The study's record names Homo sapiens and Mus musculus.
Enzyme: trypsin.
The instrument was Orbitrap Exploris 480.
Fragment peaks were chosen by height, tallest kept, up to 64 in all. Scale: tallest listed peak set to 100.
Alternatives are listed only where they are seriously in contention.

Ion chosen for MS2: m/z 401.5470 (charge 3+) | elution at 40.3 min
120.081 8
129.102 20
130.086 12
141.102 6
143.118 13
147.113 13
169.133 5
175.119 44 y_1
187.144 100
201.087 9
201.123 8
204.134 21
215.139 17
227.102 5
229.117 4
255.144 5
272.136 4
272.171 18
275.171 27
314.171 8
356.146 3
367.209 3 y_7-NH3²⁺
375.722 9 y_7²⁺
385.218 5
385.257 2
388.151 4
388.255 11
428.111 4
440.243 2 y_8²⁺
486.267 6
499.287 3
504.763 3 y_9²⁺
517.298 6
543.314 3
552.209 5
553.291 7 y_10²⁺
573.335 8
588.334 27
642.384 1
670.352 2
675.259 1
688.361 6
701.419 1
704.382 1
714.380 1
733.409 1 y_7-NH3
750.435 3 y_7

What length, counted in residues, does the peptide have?
Its length is 11 residues.

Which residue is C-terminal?
R, arginine.

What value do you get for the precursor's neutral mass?
1201.619 Da; that is (m/z − 1.00728) times 3.

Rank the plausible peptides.
PPEEPGAPPRR
Probability: 0.98